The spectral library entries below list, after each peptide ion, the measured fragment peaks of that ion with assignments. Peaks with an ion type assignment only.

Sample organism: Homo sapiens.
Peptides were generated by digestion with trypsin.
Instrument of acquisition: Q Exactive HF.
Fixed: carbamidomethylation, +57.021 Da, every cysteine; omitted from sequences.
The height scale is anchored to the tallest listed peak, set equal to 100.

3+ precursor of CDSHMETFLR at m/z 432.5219
102.0551 12 Imm-E
104.0529 10 Imm-M
110.0716 76 Imm-H
120.0809 100 Imm-F
133.0431 23 a1
175.1189 62 y1
225.0981 13 int(SH)
271.1764 9 y2-NH3
276.0614 9 b2
288.2032 35 y2
435.2702 20 y3
467.2325 10 y7²⁺
536.3208 28 y4
665.3590 33 y5
796.4060 40 y6
Certainty: very strong, 99%

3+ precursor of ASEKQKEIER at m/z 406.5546
102.0550 20 Imm-E
131.0807 21 a2
175.1189 100 y1
417.2451 74 y3
465.7687 34 y7²⁺
513.2742 28 b9-H2O²⁺
546.2964 33 y4
573.8167 66 y9²⁺
674.3850 67 y5
802.4407 26 y6
Certainty: very strong, 99%